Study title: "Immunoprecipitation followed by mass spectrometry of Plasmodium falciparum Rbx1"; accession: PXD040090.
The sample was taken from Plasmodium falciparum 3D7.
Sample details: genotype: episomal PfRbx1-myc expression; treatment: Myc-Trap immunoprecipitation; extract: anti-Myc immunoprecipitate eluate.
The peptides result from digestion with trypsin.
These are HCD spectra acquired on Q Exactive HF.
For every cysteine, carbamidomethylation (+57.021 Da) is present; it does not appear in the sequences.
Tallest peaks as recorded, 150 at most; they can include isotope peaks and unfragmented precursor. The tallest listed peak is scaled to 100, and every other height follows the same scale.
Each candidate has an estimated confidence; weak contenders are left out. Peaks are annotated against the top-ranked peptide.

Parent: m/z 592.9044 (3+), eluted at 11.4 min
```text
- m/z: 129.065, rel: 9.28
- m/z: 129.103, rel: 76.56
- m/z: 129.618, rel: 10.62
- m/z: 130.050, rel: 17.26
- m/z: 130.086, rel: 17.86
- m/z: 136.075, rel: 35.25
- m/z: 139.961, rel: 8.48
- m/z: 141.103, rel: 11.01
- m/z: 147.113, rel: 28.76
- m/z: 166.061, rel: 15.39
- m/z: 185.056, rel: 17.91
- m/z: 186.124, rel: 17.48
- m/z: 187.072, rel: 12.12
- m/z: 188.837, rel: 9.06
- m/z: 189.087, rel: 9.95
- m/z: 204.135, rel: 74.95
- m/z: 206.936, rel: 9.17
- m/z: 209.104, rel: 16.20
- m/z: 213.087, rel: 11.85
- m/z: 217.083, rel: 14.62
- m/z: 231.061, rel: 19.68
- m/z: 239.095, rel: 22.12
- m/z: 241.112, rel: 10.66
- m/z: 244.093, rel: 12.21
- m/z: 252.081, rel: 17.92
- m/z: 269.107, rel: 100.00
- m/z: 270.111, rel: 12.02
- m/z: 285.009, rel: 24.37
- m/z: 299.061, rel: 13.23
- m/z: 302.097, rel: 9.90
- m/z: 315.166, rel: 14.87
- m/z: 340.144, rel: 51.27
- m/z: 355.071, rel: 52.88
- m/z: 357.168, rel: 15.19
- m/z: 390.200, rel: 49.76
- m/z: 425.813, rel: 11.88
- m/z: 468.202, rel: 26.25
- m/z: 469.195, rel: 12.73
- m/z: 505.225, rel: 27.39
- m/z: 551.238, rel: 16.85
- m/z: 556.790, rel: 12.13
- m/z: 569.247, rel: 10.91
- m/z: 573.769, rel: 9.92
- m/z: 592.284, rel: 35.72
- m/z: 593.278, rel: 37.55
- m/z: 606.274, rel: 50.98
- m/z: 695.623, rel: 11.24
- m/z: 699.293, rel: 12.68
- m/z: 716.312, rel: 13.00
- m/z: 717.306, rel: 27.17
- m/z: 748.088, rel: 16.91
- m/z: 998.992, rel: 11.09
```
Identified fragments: 129.103 is y1-H2O; 130.086 is y1-NH3; 147.113 is y1; 186.124 is y2-H2O; 187.072 is int. GE; 189.087 is int. TD-CO; 204.135 is y2; 209.104 is int. HA; 217.083 is int. TD; 231.061 is int. DD; 241.112 is a2; 244.093 is int. DQ; 269.107 is b2; 270.111 is b2 isotope; 302.097 is int. DGE; 315.166 is y3-H2O; 340.144 is b3; 390.200 is y4; 468.202 is b4; 505.225 is y5; 551.238 is b5-H2O; 569.247 is b5; 606.274 is y6; 717.306 is y7-NH3
Possible sequences:
1. MHAQTEDDDQTDGEGK - 0.99
Molecular formula: C68H105N21O33S | Theoretical neutral mass: 1775.6904 Da | Precursor error: +0.5 ppm | Explained intensity: 59% | Bond coverage: 9 of 15 | Source protein: Membrane associated histidine-rich protein 1 (PF3D7_1370300, C0H5L9) | Neutral mass: 1775.691 Da | Residues whose order the peaks leave open: M1-H2, E6-Q10, G13-E14